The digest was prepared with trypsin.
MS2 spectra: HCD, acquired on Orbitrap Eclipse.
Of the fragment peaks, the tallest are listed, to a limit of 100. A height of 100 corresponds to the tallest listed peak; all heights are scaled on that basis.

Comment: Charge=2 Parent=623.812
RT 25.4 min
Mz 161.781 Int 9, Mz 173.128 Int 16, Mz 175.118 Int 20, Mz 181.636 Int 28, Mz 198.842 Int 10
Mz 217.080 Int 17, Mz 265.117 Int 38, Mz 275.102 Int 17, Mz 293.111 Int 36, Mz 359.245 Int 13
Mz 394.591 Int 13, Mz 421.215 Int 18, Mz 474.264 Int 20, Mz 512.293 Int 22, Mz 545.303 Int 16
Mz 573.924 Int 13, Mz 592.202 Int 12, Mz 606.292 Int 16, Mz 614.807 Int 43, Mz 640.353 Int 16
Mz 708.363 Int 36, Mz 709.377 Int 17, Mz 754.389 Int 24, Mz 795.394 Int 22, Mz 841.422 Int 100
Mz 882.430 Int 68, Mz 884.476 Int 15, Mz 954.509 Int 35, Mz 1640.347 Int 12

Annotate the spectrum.
175.118 [y1 +R]; 512.293 [y4 +SHL]; 640.353 [y5 +Q]; 754.389 [y6 +N]; 841.422 [y7 +S]; 421.215 [y7++]; 954.509 [y8 +I]; 293.111 [b2 +EY]; 275.102 [b2-H2O]; 265.117 [a2]; 614.807 [p-H2O++]

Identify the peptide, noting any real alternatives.
  EYISNQSHLR (prob. 99%)

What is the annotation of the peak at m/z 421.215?
Peak at m/z 421.215, assigned y7++: the last 7 residues (SNQSHLR), charge 2+.